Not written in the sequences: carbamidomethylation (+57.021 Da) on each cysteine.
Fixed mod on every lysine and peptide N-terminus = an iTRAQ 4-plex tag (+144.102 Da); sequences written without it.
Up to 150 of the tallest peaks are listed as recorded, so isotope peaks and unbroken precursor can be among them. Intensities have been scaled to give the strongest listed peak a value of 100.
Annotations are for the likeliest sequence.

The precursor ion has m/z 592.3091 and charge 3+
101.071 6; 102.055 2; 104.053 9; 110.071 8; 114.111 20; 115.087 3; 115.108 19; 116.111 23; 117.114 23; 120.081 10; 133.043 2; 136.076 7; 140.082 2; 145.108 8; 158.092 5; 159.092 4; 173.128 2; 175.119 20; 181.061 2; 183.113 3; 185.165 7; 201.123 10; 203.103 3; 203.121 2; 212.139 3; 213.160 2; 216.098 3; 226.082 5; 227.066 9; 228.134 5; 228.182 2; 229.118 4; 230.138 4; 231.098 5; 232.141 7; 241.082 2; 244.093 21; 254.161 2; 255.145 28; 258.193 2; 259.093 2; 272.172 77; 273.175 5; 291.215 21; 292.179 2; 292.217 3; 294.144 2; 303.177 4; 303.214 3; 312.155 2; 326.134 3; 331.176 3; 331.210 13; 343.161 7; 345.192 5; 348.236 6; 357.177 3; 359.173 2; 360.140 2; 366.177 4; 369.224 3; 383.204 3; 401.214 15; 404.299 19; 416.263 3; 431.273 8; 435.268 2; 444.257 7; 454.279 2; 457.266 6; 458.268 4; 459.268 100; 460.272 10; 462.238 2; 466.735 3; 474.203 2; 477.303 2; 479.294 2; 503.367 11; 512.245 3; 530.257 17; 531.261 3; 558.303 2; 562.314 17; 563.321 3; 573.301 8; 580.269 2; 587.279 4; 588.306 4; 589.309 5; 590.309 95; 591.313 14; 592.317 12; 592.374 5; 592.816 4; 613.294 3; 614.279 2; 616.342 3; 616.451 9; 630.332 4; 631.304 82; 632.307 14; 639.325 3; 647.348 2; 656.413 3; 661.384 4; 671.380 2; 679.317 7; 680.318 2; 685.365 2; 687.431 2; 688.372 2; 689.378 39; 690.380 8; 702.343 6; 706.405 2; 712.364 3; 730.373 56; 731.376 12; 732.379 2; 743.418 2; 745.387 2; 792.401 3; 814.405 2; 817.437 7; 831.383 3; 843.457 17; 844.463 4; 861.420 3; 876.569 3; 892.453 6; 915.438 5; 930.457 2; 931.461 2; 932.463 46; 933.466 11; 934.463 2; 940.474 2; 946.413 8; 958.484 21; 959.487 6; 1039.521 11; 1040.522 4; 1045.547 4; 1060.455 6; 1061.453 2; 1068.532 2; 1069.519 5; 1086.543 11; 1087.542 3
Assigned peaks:
  175.119 y1 +R
  272.172 y2 +P
  401.214 y3 +E
  530.257 y4 +E
  631.304 y5 +T
  730.373 y6 +V
  843.457 y7 +L
  958.484 y8 +D
  1086.543 y9 +Q
  232.141 b1 +S
  331.210 b2 +V
  459.268 b3 +Q
  590.309 b4 +M
  689.378 b5 +V
  817.437 b6 +Q
  932.463 b7 +D
  1045.547 b8 +L
  158.092 y1-NH3
  254.161 y2-H2O
  255.145 y2-NH3
  383.204 y3-H2O
  512.245 y4-H2O
  613.294 y5-H2O
  614.279 y5-NH3
  712.364 y6-H2O
  357.177 y6-NH3²⁺
  940.474 y8-H2O
  1068.532 y9-H2O
  1069.519 y9-NH3
  915.438 b7-NH3
  303.214 a2
  431.273 a3
  562.314 a4
  661.384 a5
  173.128 int(VT-CO)
  183.113 int(VT-H2O)
  185.165 int(LV-CO)
  201.123 int(VT)
  203.103 int(TE-CO)
  213.160 int(LV)
  216.098 int(QD-CO)
  228.134 int(VQ)
  229.118 int(DL)
  231.098 int(TE)
  241.082 int(EE-H2O)
  244.093 int(QD)
  259.093 int(EE)
  343.161 int(VQD)
  359.173 int(VQM)
  360.140 int(TEE)
  474.203 int(MVQD)
  101.071 immonium Q
  102.055 immonium E
  104.053 immonium M
  145.108 intact tag
  114.111 reporter ion
  115.108 reporter ion
  116.111 reporter ion
  117.114 reporter ion
  273.175 y2 M+1
  460.272 b3 M+1
  531.261 y4 M+1
  563.321 a4 M+1
  591.313 b4 M+1
  632.307 y5 M+1
  690.380 b5 M+1
  731.376 y6 M+1
  732.379 y6 M+2
  844.463 y7 M+1
  933.466 b7 M+1
  934.463 b7 M+2
  959.487 y8 M+1
  1087.542 y9 M+1
Peptide call: SVQMVQDLVTEEPR [confident, 99%]
Elemental formula: C72[13C]3H127N20[15N]O26S
Intensity explained: 75%
Backbone bonds with an ion: 13 of 13
From protein: Leucine-rich repeat-containing protein 51 (Lrrc51, Q9DAK8)
Protein positions: 22-35
Measured neutral mass: 1773.905 Da
Order not fixed by the main ion series: none

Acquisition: Species: Mus musculus. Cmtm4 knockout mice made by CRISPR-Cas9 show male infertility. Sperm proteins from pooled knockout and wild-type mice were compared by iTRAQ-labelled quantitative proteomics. Proteins were digested with trypsin. Measured on Q Exactive.